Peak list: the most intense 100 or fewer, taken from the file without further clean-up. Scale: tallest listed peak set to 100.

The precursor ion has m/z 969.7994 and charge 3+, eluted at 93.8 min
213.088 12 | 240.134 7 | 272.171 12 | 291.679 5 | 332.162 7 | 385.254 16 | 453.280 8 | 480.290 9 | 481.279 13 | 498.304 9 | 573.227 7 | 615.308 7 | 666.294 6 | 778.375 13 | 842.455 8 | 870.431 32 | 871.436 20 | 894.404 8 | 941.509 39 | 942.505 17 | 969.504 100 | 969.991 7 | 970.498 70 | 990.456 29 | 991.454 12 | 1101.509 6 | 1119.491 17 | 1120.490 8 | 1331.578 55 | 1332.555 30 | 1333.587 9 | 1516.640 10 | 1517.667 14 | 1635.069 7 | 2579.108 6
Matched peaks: y2 = 272.171, y3 = 385.254, y5 = 615.308, y6 = 778.375, y8 = 990.456, y9 = 1119.491, y11 = 1331.578, y11++ = 666.294, y13 = 1516.640, b5 = 498.304, b2-NH3 = 240.134, b5-H2O = 480.290, b5-NH3 = 481.279, int PD = 213.088, int PYA = 332.162, y8 iso1 = 991.454, y9 iso1 = 1120.490
Peptide matches:
1) QKGAIPYAYTANLGQPDEPDYDDIPR, 0.90
Mods: none
Error: +1.4 ppm
Bond coverage: 9 of 25
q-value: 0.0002
Organism: Cupriavidus metallidurans
Measured neutral mass: 2906.376 Da

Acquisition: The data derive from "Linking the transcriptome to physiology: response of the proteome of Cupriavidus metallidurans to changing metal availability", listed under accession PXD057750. The analysed material came from Cupriavidus metallidurans CH34. Recorded for this sample: medium: Tris-buffered mineral salt medium with sodium gluconate. Proteolytic enzyme: trypsin. These are HCD spectra acquired on Orbitrap Exploris 480.